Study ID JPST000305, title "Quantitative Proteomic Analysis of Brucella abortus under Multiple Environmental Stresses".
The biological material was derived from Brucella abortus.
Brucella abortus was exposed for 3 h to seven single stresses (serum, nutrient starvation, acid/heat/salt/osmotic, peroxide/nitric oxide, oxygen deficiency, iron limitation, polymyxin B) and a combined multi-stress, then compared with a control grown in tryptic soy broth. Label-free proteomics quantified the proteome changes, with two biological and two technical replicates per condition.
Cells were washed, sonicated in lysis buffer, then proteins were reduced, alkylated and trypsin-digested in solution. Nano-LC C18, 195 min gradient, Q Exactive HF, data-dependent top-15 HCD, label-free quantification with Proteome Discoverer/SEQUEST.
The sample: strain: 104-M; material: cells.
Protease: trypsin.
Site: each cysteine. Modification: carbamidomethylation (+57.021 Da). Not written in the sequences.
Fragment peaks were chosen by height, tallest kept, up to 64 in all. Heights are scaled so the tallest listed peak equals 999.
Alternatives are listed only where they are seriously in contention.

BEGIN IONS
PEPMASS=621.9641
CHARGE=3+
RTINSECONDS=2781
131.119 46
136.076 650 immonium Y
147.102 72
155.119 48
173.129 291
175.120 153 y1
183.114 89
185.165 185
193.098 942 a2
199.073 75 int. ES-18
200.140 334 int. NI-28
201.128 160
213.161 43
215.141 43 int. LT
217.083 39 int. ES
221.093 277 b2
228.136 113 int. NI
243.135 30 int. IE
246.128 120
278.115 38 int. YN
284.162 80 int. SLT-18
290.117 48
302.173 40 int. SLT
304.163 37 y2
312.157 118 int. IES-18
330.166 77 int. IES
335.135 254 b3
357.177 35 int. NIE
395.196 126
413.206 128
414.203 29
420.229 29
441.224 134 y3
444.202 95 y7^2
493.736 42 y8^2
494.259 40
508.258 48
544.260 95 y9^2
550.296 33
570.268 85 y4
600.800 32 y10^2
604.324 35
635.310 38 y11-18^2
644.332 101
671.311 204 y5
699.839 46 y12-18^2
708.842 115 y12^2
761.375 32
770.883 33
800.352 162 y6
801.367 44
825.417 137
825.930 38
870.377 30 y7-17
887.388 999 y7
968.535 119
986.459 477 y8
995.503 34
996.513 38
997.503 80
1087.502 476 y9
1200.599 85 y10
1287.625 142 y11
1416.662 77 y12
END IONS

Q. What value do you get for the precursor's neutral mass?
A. From (m/z − 1.00728) × 3 we get 1862.870 Da.

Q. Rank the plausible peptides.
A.
* GYNIESLTVSETEHER | 0.99

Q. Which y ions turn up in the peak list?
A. y1, y2, y3, y4, y5, y6, y7, y8, y9, y10, y11 and y12.

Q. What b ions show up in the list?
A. b2 and b3.